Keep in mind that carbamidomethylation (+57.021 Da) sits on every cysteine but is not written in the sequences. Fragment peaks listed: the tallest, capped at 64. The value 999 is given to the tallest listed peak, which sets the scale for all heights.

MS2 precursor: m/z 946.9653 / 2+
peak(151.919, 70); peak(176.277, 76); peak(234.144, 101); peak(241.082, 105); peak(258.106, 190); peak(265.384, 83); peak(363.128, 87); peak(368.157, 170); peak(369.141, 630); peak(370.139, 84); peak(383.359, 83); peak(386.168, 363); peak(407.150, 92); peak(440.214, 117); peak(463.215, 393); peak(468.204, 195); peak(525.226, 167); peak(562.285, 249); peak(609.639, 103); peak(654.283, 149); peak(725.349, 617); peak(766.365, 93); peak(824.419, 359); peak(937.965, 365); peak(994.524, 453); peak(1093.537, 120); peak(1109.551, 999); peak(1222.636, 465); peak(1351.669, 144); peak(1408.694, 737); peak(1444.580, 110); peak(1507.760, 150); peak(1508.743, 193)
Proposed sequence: QEQVGEIN[Deamidated]GIVYVNDSK
Certainty: 0.99
Molecular formula: C81H129N21O31; Theoretical neutral mass: 1891.9163 Da; Precursor mass error: -0.2 ppm; Cleavages seen: 12 of 16; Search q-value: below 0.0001
Annotation:
peak(151.919, 70) [?]; peak(176.277, 76) [?]; peak(234.144, 101) [y2]; peak(241.082, 105) [b2-NH3]; peak(258.106, 190) [b2]; peak(265.384, 83) [?]; peak(363.128, 87) [?]; peak(368.157, 170) [b3-H2O]; peak(369.141, 630) [b3-NH3]; peak(370.139, 84) [?]; peak(383.359, 83) [?]; peak(386.168, 363) [b3]; peak(407.150, 92) [?]; peak(440.214, 117) [?]; peak(463.215, 393) [y4]; peak(468.204, 195) [b4-NH3]; peak(525.226, 167) [b5-NH3]; peak(562.285, 249) [y5]; peak(609.639, 103) [?]; peak(654.283, 149) [?]; peak(725.349, 617) [y6]; peak(766.365, 93) [?]; peak(824.419, 359) [y7]; peak(937.965, 365) [parent-H2O++]; peak(994.524, 453) [y9]; peak(1093.537, 120) [?]; peak(1109.551, 999) [y10]; peak(1222.636, 465) [y11]; peak(1351.669, 144) [y12]; peak(1408.694, 737) [y13]; peak(1444.580, 110) [?]; peak(1507.760, 150) [y14]; peak(1508.743, 193) [?]

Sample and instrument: Sample: Ferrimicrobium acidiphilum DSM 19497. Recorded for this sample: strain: DSM 19497; material: cells. The protease used was trypsin. Setup: Orbitrap Fusion, HCD.